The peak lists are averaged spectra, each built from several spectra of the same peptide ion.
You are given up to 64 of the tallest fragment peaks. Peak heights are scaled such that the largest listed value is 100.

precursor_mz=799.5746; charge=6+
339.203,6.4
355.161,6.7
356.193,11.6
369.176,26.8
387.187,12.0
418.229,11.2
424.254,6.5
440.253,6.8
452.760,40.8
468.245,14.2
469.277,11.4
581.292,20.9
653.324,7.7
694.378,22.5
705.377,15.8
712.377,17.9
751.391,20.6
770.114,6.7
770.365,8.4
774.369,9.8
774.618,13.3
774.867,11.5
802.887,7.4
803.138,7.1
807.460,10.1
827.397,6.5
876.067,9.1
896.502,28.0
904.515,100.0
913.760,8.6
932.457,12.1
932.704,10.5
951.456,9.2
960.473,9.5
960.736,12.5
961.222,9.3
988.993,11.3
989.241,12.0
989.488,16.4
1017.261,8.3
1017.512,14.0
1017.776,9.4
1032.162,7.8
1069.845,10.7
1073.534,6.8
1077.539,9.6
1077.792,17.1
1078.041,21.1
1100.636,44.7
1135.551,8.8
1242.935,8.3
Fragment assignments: y4 (418.23), y5 (581.29), y6 (694.38), y7 (807.46), y8 (904.52), y8^2 (452.76), y10 (1100.64), b4 (387.19), b4-18 (369.18), b5-18 (468.25), internal-GGQL (356.19), internal-NLPV (424.25)
Proposed peptide: AVESVGGQLLITADHGNAEQMRDPATGQAHTAHTNLPVPLIYVGDK
Match probability: 60%
Alternatives: none of these 40%

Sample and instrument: The sample material stems from Escherichia coli. The fragmentation method was HCD.